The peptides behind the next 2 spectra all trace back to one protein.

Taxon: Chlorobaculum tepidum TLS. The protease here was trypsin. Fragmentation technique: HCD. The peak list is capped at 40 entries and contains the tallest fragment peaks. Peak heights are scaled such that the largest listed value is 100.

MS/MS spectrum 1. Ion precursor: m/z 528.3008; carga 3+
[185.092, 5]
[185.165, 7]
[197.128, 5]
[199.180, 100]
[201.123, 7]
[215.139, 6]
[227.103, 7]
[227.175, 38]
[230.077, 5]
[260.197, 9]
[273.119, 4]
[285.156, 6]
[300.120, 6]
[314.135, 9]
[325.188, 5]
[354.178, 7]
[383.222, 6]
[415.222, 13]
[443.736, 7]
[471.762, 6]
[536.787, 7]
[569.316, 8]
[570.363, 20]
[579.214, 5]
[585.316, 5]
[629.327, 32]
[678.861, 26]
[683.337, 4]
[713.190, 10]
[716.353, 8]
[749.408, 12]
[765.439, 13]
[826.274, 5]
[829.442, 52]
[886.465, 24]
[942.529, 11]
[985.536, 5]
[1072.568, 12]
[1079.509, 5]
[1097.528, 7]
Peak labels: a2 (199.18), b2 (227.18), y12^2+ (629.33), y13^2+ (678.86), y8 (886.47), y7 (749.41), y10 (1072.57), y2 (260.20), y10^2+ (536.79), y8^2+ (443.74), internal VGQ (285.16), y9 (985.54), internal GQS (273.12)
Peptide candidates: {"LLVGQSVHSETTALK": 0.90}

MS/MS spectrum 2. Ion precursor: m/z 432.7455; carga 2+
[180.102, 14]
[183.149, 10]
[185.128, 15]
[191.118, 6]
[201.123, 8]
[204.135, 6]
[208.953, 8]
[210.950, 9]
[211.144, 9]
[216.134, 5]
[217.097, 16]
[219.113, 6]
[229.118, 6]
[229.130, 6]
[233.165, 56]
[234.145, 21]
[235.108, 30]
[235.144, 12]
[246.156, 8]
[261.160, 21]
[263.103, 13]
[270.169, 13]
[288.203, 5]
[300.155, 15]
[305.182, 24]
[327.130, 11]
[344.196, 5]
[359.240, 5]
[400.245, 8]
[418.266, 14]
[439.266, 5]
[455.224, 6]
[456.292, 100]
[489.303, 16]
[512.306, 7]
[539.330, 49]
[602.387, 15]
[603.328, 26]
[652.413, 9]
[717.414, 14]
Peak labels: a2 (235.11), y3 (305.18), y2 (234.15), y5 (489.30), y6 (602.39), internal DIA (300.16), y4 (418.27), y7 (717.41), b2 (263.10), y4-NH3^2+ (201.12), y2-H2O (216.13)
Peptide candidates: {"FDIALASK": 0.99}

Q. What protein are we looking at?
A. Thiamine-phosphate pyrophosphorylase, putative (CT1174, Q8KD80).

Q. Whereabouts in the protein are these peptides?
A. FDIALASK (84-91), LLVGQSVHSETTALK (114-128).

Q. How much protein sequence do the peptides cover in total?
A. 11% coverage, from 23 of 218 residues.